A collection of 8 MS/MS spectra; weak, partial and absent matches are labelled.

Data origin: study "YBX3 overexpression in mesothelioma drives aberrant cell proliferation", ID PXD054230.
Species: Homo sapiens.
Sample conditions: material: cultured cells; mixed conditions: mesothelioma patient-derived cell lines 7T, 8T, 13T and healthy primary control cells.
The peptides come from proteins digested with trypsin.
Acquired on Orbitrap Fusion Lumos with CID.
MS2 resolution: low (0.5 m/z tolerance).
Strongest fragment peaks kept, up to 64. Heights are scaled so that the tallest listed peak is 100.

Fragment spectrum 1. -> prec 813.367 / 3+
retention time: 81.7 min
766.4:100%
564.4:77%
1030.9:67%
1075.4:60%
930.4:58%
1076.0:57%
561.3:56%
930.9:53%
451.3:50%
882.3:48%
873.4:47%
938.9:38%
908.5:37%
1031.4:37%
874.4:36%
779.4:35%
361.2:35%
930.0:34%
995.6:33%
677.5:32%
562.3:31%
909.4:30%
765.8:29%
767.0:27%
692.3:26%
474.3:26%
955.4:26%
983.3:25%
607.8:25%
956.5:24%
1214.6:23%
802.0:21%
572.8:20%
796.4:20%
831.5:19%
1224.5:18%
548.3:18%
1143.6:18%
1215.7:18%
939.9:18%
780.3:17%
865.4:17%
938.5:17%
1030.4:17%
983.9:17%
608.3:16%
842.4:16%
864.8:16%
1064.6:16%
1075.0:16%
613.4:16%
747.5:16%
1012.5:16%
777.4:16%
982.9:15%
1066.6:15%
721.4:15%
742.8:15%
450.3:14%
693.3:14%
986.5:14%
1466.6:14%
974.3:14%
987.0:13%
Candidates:
1) (tmtpro)-N(deam)GSYDIGMAC(cam)GVESMSLADR, probability 0.95
Interpreted peaks:
766.4:100% "n/a"
564.4:77% "b3"
1030.9:67% "n/a"
1075.4:60% "b18^2"
930.4:58% "b15-H2O^2"
1076.0:57% "n/a"
561.3:56% "y5"
930.9:53% "n/a"
451.3:50% "n/a"
882.3:48% "n/a"
873.4:47% "n/a"
938.9:38% "n/a"
908.5:37% "y8"
1031.4:37% "n/a"
874.4:36% "n/a"
779.4:35% "y7"
361.2:35% "y3"
930.0:34% "n/a"
995.6:33% "n/a"
677.5:32% "n/a"
562.3:31% "n/a"
909.4:30% "n/a"
765.8:29% "b12^2"
767.0:27% "n/a"
692.3:26% "y6"
474.3:26% "y4"
955.4:26% "b6"
983.3:25% "b16^2"
607.8:25% "n/a"
956.5:24% "n/a"
1214.6:23% "b9"
802.0:21% "n/a"
572.8:20% "n/a"
796.4:20% "n/a"
831.5:19% "n/a"
1224.5:18% "y11"
548.3:18% "n/a"
1143.6:18% "b8"
1215.7:18% "b9 M+1"
939.9:18% "n/a"
780.3:17% "y7 M+1"
865.4:17% "n/a"
938.5:17% "n/a"
1030.4:17% "n/a"
983.9:17% "n/a"
608.3:16% "n/a"
842.4:16% "b5"
864.8:16% "n/a"
1064.6:16% "y10"
1075.0:16% "n/a"
613.4:16% "n/a"
747.5:16% "n/a"
1012.5:16% "b7"
777.4:16% "n/a"
982.9:15% "n/a"
1066.6:15% "n/a"
721.4:15% "n/a"
742.8:15% "y14^2"
450.3:14% "n/a"
693.3:14% "y6 M+1"
986.5:14% "n/a"
1466.6:14% "y14-NH3"
974.3:14% "n/a"
987.0:13% "n/a"

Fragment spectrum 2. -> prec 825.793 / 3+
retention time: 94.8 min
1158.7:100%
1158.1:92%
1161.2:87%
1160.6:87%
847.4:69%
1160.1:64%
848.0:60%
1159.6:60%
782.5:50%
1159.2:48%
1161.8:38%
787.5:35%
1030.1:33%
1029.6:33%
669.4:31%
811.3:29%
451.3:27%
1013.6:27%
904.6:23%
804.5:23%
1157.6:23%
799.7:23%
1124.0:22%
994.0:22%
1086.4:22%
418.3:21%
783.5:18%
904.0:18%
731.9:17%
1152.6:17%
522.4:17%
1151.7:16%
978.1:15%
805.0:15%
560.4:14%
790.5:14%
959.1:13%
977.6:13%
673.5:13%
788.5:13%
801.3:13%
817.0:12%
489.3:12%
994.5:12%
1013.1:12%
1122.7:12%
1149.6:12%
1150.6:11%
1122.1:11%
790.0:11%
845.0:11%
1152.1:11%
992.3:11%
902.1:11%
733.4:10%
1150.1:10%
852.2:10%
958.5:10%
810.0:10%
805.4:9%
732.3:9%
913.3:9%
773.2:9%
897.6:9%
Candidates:
1) (tmtpro)-LAALNPESNTAGLDIFAK(tmtpro) + a sodium ion in place of a proton (+21.982 Da) (site open), probability 0.90
Interpreted peaks:
1158.7:100% "n/a"
1158.1:92% "n/a"
1161.2:87% "n/a"
1160.6:87% "y8"
847.4:69% "b14^2"
1160.1:64% "n/a"
848.0:60% "n/a"
1159.6:60% "n/a"
782.5:50% "y4"
1159.2:48% "n/a"
1161.8:38% "n/a"
787.5:35% "b5"
1030.1:33% "n/a"
1029.6:33% "y17^2"
669.4:31% "y3"
811.3:29% "n/a"
451.3:27% "y1"
1013.6:27% "b7"
904.6:23% "n/a"
804.5:23% "n/a"
1157.6:23% "n/a"
799.7:23% "n/a"
1124.0:22% "n/a"
994.0:22% "y16^2"
1086.4:22% "n/a"
418.3:21% "b1"
783.5:18% "y4 M+1"
904.0:18% "b15^2"
731.9:17% "y11^2"
1152.6:17% "n/a"
522.4:17% "y2"
1151.7:16% "n/a"
978.1:15% "n/a"
805.0:15% "n/a"
560.4:14% "b3"
790.5:14% "n/a"
959.1:13% "n/a"
977.6:13% "b16^2"
673.5:13% "b4"
788.5:13% "b5 M+1"
801.3:13% "n/a"
817.0:12% "n/a"
489.3:12% "b2"
994.5:12% "n/a"
1013.1:12% "b17^2"
1122.7:12% "n/a"
1149.6:12% "n/a"
1150.6:11% "n/a"
1122.1:11% "n/a"
790.0:11% "n/a"
845.0:11% "y13^2"
1152.1:11% "n/a"
992.3:11% "n/a"
902.1:11% "y14^2"
733.4:10% "n/a"
1150.1:10% "n/a"
852.2:10% "n/a"
958.5:10% "y15^2"
810.0:10% "n/a"
805.4:9% "n/a"
732.3:9% "n/a"
913.3:9% "n/a"
773.2:9% "n/a"
897.6:9% "n/a"

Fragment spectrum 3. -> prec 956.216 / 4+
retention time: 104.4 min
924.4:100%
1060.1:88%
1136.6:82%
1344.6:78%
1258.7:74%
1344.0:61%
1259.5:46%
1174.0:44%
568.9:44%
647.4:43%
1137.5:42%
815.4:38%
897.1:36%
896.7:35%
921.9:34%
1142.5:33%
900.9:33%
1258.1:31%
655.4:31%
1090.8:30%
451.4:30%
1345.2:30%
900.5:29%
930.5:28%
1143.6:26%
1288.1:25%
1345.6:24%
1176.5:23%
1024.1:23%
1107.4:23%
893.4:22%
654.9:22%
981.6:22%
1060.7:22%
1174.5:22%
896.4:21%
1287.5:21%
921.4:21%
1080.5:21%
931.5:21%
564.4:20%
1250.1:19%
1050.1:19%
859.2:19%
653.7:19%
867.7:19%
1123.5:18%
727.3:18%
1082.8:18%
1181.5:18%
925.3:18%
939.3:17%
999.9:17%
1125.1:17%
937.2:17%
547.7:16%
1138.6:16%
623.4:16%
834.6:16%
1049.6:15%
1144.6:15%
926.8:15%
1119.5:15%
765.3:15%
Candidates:
1) (tmtpro)-NADMGVMALTYDPTTALQN(deam)GFYPAPYNITPNR, probability 0.15
2) (tmtpro)-NADMGVMALTYDPTTALQNGFYPAPYNITPN(deam)R, probability 0.15
3) (tmtpro)-NADMGVMALTYDPTTALQNGFYPAPYN(deam)ITPNR, probability 0.15
4) (tmtpro)-N(deam)ADMGVMALTYDPTTALQNGFYPAPYNITPNR, probability 0.05
Positional isomers that this scan does not fully resolve.
Interpreted peaks, taking the likeliest candidate:
924.4:100% "n/a"
1060.1:88% "n/a"
1136.6:82% "n/a"
1344.6:78% "n/a"
1258.7:74% "n/a"
1344.0:61% "n/a"
1259.5:46% "b21^2"
1174.0:44% "n/a"
568.9:44% "n/a"
647.4:43% "n/a"
1137.5:42% "n/a"
815.4:38% "n/a"
897.1:36% "n/a"
896.7:35% "n/a"
921.9:34% "n/a"
1142.5:33% "y10"
900.9:33% "n/a"
1258.1:31% "y22^2"
655.4:31% "n/a"
1090.8:30% "b18-H2O^2"
451.4:30% "n/a"
1345.2:30% "n/a"
900.5:29% "n/a"
930.5:28% "n/a"
1143.6:26% "y10 M+1"
1288.1:25% "n/a"
1345.6:24% "n/a"
1176.5:23% "y21^2 or b20-H2O^2"
1024.1:23% "n/a"
1107.4:23% "n/a"
893.4:22% "n/a"
654.9:22% "n/a"
981.6:22% "n/a"
1060.7:22% "n/a"
1174.5:22% "n/a"
896.4:21% "n/a"
1287.5:21% "n/a"
921.4:21% "n/a"
1080.5:21% "n/a"
931.5:21% "n/a"
564.4:20% "n/a"
1250.1:19% "b21-H2O^2"
1050.1:19% "n/a"
859.2:19% "n/a"
653.7:19% "n/a"
867.7:19% "n/a"
1123.5:18% "n/a"
727.3:18% "n/a"
1082.8:18% "n/a"
1181.5:18% "n/a"
925.3:18% "n/a"
939.3:17% "n/a"
999.9:17% "n/a"
1125.1:17% "n/a"
937.2:17% "n/a"
547.7:16% "n/a"
1138.6:16% "n/a"
623.4:16% "n/a"
834.6:16% "n/a"
1049.6:15% "n/a"
1144.6:15% "n/a"
926.8:15% "n/a"
1119.5:15% "n/a"
765.3:15% "n/a"

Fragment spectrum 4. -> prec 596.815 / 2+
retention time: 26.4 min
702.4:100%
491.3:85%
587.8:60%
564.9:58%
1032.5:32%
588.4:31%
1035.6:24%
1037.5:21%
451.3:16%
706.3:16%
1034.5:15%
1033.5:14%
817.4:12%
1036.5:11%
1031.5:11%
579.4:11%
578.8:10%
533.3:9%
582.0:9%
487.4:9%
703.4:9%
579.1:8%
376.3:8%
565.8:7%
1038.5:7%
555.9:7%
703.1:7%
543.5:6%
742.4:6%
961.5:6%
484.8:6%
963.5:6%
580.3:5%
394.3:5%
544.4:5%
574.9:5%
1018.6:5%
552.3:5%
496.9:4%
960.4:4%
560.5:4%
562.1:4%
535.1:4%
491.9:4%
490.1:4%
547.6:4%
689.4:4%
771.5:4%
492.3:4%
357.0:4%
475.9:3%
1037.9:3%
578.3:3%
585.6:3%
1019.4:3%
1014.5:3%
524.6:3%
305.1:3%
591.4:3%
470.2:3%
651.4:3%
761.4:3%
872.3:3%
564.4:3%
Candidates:
1) (tmtpro)-AN(deam)SQPSAGR, probability 0.99
Interpreted peaks:
702.4:100% "y7"
491.3:85% "b2"
587.8:60% "p-H2O^2"
564.9:58% "n/a"
1032.5:32% "n/a"
588.4:31% "n/a"
1035.6:24% "n/a"
1037.5:21% "n/a"
451.3:16% "n/a"
706.3:16% "b4"
1034.5:15% "n/a"
1033.5:14% "n/a"
817.4:12% "y8"
1036.5:11% "n/a"
1031.5:11% "n/a"
579.4:11% "n/a"
578.8:10% "n/a"
533.3:9% "n/a"
582.0:9% "n/a"
487.4:9% "y5"
703.4:9% "n/a"
579.1:8% "n/a"
376.3:8% "b1"
565.8:7% "n/a"
1038.5:7% "n/a"
555.9:7% "n/a"
703.1:7% "n/a"
543.5:6% "n/a"
742.4:6% "n/a"
961.5:6% "b7"
484.8:6% "n/a"
963.5:6% "n/a"
580.3:5% "n/a"
394.3:5% "n/a"
544.4:5% "n/a"
574.9:5% "n/a"
1018.6:5% "b8"
552.3:5% "n/a"
496.9:4% "n/a"
960.4:4% "n/a"
560.5:4% "n/a"
562.1:4% "n/a"
535.1:4% "n/a"
491.9:4% "n/a"
490.1:4% "n/a"
547.6:4% "n/a"
689.4:4% "b4-NH3"
771.5:4% "n/a"
492.3:4% "n/a"
357.0:4% "n/a"
475.9:3% "n/a"
1037.9:3% "n/a"
578.3:3% "b3"
585.6:3% "n/a"
1019.4:3% "b8 M+1"
1014.5:3% "n/a"
524.6:3% "n/a"
305.1:3% "n/a"
591.4:3% "n/a"
470.2:3% "n/a"
651.4:3% "n/a"
761.4:3% "n/a"
872.3:3% "n/a"
564.4:3% "n/a"

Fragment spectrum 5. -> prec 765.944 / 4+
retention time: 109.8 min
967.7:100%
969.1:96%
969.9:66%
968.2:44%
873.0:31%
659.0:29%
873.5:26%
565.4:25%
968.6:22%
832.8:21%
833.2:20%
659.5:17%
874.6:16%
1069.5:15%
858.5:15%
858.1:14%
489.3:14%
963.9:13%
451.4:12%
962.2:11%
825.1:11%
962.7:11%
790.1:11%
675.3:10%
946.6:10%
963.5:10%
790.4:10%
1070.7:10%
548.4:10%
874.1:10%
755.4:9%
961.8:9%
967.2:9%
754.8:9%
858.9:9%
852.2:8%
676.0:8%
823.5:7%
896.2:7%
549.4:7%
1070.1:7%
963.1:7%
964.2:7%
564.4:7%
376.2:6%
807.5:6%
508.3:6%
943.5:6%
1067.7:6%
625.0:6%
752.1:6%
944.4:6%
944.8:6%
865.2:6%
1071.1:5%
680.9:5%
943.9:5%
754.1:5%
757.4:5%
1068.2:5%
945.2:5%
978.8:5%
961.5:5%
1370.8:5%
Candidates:
1) (tmtpro)-ALPGQLK(tmtpro)PFETLLSQNQGGK(tmtpro) + a sodium ion in place of a proton (+21.982 Da) (site open), probability 0.90
Interpreted peaks:
967.7:100% "n/a"
969.1:96% "n/a"
969.9:66% "n/a"
968.2:44% "n/a"
873.0:31% "y13^2"
659.0:29% "b7^2"
873.5:26% "n/a"
565.4:25% "y3"
968.6:22% "n/a"
832.8:21% "n/a"
833.2:20% "n/a"
659.5:17% "n/a"
874.6:16% "n/a"
1069.5:15% "n/a"
858.5:15% "y18^3"
858.1:14% "n/a"
489.3:14% "b2"
963.9:13% "b12^2"
451.4:12% "y1"
962.2:11% "n/a"
825.1:11% "n/a"
962.7:11% "n/a"
790.1:11% "n/a"
675.3:10% "y10^2 or y4-H2O"
946.6:10% "n/a"
963.5:10% "n/a"
790.4:10% "y5-NH3"
1070.7:10% "n/a"
548.4:10% "y3-NH3"
874.1:10% "n/a"
755.4:9% "n/a"
961.8:9% "n/a"
967.2:9% "n/a"
754.8:9% "n/a"
858.9:9% "n/a"
852.2:8% "n/a"
676.0:8% "n/a"
823.5:7% "n/a"
896.2:7% "n/a"
549.4:7% "n/a"
1070.1:7% "n/a"
963.1:7% "n/a"
964.2:7% "n/a"
564.4:7% "n/a"
376.2:6% "b1"
807.5:6% "y5"
508.3:6% "y2"
943.5:6% "n/a"
1067.7:6% "n/a"
625.0:6% "y9^2"
752.1:6% "n/a"
944.4:6% "n/a"
944.8:6% "n/a"
865.2:6% "n/a"
1071.1:5% "n/a"
680.9:5% "n/a"
943.9:5% "n/a"
754.1:5% "n/a"
757.4:5% "n/a"
1068.2:5% "n/a"
945.2:5% "n/a"
978.8:5% "n/a"
961.5:5% "n/a"
1370.8:5% "n/a"

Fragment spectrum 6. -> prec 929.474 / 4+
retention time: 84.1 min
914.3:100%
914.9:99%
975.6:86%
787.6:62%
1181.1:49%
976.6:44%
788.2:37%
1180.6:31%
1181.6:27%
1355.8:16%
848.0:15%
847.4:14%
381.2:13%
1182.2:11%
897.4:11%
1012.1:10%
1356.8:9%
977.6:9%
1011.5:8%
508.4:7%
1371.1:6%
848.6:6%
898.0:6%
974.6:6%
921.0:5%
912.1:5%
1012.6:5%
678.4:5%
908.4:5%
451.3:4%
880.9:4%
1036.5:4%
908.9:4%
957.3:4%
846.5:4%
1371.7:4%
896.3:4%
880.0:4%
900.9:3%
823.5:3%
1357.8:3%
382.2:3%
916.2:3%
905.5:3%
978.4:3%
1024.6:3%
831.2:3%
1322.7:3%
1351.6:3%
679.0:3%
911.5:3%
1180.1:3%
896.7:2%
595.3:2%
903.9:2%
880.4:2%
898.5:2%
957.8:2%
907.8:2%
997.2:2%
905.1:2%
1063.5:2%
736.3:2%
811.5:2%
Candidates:
1) (tmtpro)-LLDSLEPPGEPGPSTNIPEN(deam)DTVDGREEK(tmtpro), probability 0.50
2) (tmtpro)-LLDSLEPPGEPGPSTN(deam)IPENDTVDGREEK(tmtpro), probability 0.15
3) (tmtpro)-LLDSLEPPGEPGPSTNIPENDTVDGR(cit)EEK(tmtpro), probability 0.05
Positional isomers that this scan does not fully resolve.
Interpreted peaks, taking the likeliest candidate:
914.3:100% "y23^3"
914.9:99% "n/a"
975.6:86% "b6"
787.6:62% "y19^3"
1181.1:49% "n/a"
976.6:44% "b6 M+1"
788.2:37% "n/a"
1180.6:31% "y19^2"
1181.6:27% "n/a"
1355.8:16% "b10"
848.0:15% "n/a"
847.4:14% "n/a"
381.2:13% "n/a"
1182.2:11% "n/a"
897.4:11% "n/a"
1012.1:10% "n/a"
1356.8:9% "b10 M+1"
977.6:9% "n/a"
1011.5:8% "y15^2 or b17^2"
508.4:7% "n/a"
1371.1:6% "n/a"
848.6:6% "n/a"
898.0:6% "b15^2"
974.6:6% "n/a"
921.0:5% "n/a"
912.1:5% "n/a"
1012.6:5% "n/a"
678.4:5% "n/a"
908.4:5% "n/a"
451.3:4% "y1"
880.9:4% "n/a"
1036.5:4% "n/a"
908.9:4% "n/a"
957.3:4% "n/a"
846.5:4% "b5"
1371.7:4% "n/a"
896.3:4% "n/a"
880.0:4% "n/a"
900.9:3% "n/a"
823.5:3% "n/a"
1357.8:3% "n/a"
382.2:3% "n/a"
916.2:3% "n/a"
905.5:3% "y5-NH3"
978.4:3% "n/a"
1024.6:3% "n/a"
831.2:3% "n/a"
1322.7:3% "n/a"
1351.6:3% "n/a"
679.0:3% "n/a"
911.5:3% "n/a"
1180.1:3% "n/a"
896.7:2% "n/a"
595.3:2% "n/a"
903.9:2% "n/a"
880.4:2% "n/a"
898.5:2% "n/a"
957.8:2% "n/a"
907.8:2% "n/a"
997.2:2% "n/a"
905.1:2% "n/a"
1063.5:2% "n/a"
736.3:2% "n/a"
811.5:2% "n/a"

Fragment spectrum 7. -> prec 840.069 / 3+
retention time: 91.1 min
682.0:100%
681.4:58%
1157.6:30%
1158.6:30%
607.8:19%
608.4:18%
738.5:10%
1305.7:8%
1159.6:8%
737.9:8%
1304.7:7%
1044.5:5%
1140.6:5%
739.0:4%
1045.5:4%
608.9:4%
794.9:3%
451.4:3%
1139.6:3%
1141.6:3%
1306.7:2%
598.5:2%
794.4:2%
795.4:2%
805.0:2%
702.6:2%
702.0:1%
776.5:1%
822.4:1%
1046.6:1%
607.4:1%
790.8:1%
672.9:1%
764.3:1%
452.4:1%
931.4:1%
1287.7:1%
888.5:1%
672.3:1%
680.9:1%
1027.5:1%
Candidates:
1) TSGNVEDDLIIFPDDC(cam)EFK(tmtpro), probability 0.90
Interpreted peaks:
682.0:100% "n/a"
681.4:58% "y8^2"
1157.6:30% "b11"
1158.6:30% "n/a"
607.8:19% "y7^2"
608.4:18% "n/a"
738.5:10% "n/a"
1305.7:8% "n/a"
1159.6:8% "n/a"
737.9:8% "y9^2"
1304.7:7% "b12"
1044.5:5% "b10"
1140.6:5% "b11-NH3"
739.0:4% "n/a"
1045.5:4% "b10 M+1"
608.9:4% "n/a"
794.9:3% "y10^2"
451.4:3% "y1"
1139.6:3% "b11-H2O"
1141.6:3% "b11-NH3 M+1"
1306.7:2% "n/a"
598.5:2% "y2"
794.4:2% "n/a"
795.4:2% "n/a"
805.0:2% "n/a"
702.6:2% "n/a"
702.0:1% "n/a"
776.5:1% "n/a"
822.4:1% "n/a"
1046.6:1% "n/a"
607.4:1% "n/a"
790.8:1% "n/a"
672.9:1% "n/a"
764.3:1% "n/a"
452.4:1% "y1 M+1"
931.4:1% "b9"
1287.7:1% "n/a"
888.5:1% "n/a"
672.3:1% "n/a"
680.9:1% "n/a"
1027.5:1% "n/a"

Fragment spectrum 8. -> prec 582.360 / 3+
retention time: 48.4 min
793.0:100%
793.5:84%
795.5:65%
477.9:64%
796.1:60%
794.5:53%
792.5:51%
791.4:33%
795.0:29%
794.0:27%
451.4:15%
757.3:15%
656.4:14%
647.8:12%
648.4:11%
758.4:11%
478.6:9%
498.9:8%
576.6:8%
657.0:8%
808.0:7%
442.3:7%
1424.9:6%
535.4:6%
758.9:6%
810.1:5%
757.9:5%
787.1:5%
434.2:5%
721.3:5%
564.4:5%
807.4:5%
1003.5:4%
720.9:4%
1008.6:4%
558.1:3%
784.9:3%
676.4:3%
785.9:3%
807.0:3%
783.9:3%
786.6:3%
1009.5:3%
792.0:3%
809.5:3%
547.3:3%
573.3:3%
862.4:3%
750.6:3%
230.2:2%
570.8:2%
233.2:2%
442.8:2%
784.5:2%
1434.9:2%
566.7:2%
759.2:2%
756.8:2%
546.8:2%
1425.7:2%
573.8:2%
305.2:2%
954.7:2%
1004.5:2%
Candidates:
1) (tmtpro)-ELEDAK(tmtpro)K(tmtpro), probability 0.85
Interpreted peaks:
793.0:100% "n/a"
793.5:84% "n/a"
795.5:65% "n/a"
477.9:64% "y3^2"
796.1:60% "n/a"
794.5:53% "n/a"
792.5:51% "n/a"
791.4:33% "b4"
795.0:29% "n/a"
794.0:27% "n/a"
451.4:15% "y1"
757.3:15% "n/a"
656.4:14% "y6^2"
647.8:12% "b6^2"
648.4:11% "n/a"
758.4:11% "n/a"
478.6:9% "n/a"
498.9:8% "n/a"
576.6:8% "p-H2O^3"
657.0:8% "n/a"
808.0:7% "n/a"
442.3:7% "y2^2"
1424.9:6% "n/a"
535.4:6% "y4^2"
758.9:6% "n/a"
810.1:5% "n/a"
757.9:5% "n/a"
787.1:5% "n/a"
434.2:5% "b1"
721.3:5% "n/a"
564.4:5% "n/a"
807.4:5% "n/a"
1003.5:4% "n/a"
720.9:4% "n/a"
1008.6:4% "n/a"
558.1:3% "n/a"
784.9:3% "n/a"
676.4:3% "b3"
785.9:3% "n/a"
807.0:3% "n/a"
783.9:3% "n/a"
786.6:3% "n/a"
1009.5:3% "n/a"
792.0:3% "n/a"
809.5:3% "n/a"
547.3:3% "b2"
573.3:3% "n/a"
862.4:3% "b5"
750.6:3% "n/a"
230.2:2% "n/a"
570.8:2% "n/a"
233.2:2% "n/a"
442.8:2% "n/a"
784.5:2% "n/a"
1434.9:2% "n/a"
566.7:2% "n/a"
759.2:2% "n/a"
756.8:2% "n/a"
546.8:2% "n/a"
1425.7:2% "n/a"
573.8:2% "n/a"
305.2:2% "n/a"
954.7:2% "y3"
1004.5:2% "n/a"